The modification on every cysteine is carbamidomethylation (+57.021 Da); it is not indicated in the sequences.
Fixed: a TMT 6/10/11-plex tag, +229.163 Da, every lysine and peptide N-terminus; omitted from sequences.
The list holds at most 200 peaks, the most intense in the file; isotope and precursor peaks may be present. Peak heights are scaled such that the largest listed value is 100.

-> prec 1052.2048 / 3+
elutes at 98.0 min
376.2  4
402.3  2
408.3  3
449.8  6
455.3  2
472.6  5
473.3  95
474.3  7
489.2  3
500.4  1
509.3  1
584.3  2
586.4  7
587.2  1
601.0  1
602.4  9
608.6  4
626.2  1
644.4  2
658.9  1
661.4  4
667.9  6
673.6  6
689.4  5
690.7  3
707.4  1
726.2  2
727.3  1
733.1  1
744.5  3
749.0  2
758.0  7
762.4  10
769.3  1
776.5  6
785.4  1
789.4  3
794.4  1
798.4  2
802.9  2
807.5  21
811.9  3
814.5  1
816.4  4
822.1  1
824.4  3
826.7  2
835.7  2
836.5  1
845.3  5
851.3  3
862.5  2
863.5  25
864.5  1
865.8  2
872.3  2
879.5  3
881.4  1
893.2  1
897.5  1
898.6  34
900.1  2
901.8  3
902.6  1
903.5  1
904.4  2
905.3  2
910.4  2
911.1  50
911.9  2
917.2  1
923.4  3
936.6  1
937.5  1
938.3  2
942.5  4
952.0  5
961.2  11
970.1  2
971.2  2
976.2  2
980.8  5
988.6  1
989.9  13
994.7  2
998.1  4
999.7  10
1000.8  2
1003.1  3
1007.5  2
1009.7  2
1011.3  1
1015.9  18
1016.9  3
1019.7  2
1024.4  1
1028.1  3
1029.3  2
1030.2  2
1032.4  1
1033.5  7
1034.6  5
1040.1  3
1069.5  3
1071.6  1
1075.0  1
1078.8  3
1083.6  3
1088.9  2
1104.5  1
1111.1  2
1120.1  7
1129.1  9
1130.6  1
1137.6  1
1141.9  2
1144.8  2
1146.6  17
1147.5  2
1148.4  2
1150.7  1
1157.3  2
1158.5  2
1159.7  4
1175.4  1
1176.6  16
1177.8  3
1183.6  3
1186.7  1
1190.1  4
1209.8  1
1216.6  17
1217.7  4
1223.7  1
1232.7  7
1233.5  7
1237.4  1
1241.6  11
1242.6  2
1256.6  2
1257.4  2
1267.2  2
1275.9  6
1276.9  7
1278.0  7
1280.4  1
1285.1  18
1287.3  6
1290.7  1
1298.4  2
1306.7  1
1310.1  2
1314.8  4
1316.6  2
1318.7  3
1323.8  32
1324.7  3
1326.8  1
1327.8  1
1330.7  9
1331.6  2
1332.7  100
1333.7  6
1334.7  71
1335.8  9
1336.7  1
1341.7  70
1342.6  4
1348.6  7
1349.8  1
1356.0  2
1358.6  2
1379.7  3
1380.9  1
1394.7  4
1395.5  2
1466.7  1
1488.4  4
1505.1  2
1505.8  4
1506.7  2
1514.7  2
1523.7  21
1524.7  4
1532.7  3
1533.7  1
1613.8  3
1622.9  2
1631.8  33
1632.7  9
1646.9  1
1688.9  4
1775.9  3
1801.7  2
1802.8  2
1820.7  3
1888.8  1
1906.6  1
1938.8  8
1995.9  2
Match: TASISSSPSEGTPTVGSYGCTPQSLPK (confidence 99%)
Modified residues: only the fixed ones; Species: Homo sapiens; Measured neutral mass: 3153.593 Da; Stretches of unproven order: T1-A2, P8-E10, G11-T12, P13-T14, P22-Q23
Peaks accounted for: 376.2: y1, 402.3: b2, 449.8: y6^2+, 473.3: y2, 474.3: y2 isotope, 489.2: b3, 586.4: y3, 587.2: y3 isotope, 602.4: b4, 689.4: b5, 762.4: y12^2+, 776.5: b6, 807.5: b15-18^2+, 816.4: b15^2+, 863.5: b7, 864.5: b7 isotope, 898.6: y6, 911.1: y15^2+, 942.5: b8-18, 961.2: b18-18^2+, 989.9: y17^2+, 999.7: y7, 1000.8: y7 isotope, 1129.1: b21^2+, 1146.6: y20^2+, 1159.7: y8, 1176.6: b10, 1177.8: b10 isotope, 1190.1: y21^2+, 1216.6: y9, 1217.7: y9 isotope, 1241.6: b23^2+, 1285.1: b24^2+, 1316.6: b12-18, 1332.7: b25-18^2+, 1334.7: b12, 1335.8: b12 isotope, 1341.7: b25^2+, 1379.7: y10, 1380.9: y10 isotope, 1505.8: y12-18, 1506.7: y12-18 isotope, 1523.7: y12, 1524.7: y12 isotope, 1532.7: b14, 1533.7: b14 isotope, 1631.8: b15, 1632.7: b15 isotope, 1688.9: b16, 1775.9: b17, 1995.9: b19

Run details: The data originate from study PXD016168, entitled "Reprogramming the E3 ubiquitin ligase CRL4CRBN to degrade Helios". Origin (species): Homo sapiens. Conditions of this sample: run type: fraction series; strain: Jurkat; material: cells; health: T-cell acute lymphoblastic leukemia cell line; time: 4 hours; tmt channels: vehicle (DMSO) x3, ALV1 1 µM, ALV2 1 µM; fraction: 3. The peptides result from digestion with trypsin. MS2 spectra: CID, acquired on Orbitrap Fusion Lumos. MS2 resolution: low (0.5 m/z tolerance).